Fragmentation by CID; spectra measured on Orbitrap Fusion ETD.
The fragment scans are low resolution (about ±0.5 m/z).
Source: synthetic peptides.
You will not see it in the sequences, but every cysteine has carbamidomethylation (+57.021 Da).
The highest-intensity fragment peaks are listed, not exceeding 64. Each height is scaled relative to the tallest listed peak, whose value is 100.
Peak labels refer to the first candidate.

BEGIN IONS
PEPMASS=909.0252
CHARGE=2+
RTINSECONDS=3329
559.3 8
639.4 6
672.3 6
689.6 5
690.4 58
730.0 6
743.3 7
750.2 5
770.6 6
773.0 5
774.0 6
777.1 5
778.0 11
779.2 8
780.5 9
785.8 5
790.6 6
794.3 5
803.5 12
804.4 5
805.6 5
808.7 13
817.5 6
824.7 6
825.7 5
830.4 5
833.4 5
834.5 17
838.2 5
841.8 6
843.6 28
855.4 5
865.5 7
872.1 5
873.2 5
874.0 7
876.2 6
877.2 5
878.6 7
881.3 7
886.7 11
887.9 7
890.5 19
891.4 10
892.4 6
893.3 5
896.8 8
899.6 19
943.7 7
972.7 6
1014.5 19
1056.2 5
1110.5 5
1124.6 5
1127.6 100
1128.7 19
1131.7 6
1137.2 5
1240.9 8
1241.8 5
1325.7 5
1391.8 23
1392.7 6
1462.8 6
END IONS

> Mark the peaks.
690.4 y6; 803.5 y7 +L; 1124.6 y10 +HLA; 1391.8 y13 +PAV; 1462.8 y14 +A; 830.4 b8; 943.7 b9 +L; 1014.5 b10 +A; 1127.6 b11 +L; 672.3 y6-H2O; 778.0 b15-H2O++; 834.5 b16-H2O++; 843.6 b16++ or y16-H2O++; 804.4 y7 iso1; 1128.7 b11 iso1; 1392.7 y13 iso1

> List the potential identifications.
IQLAPAVHLALPTCSLL [0.99]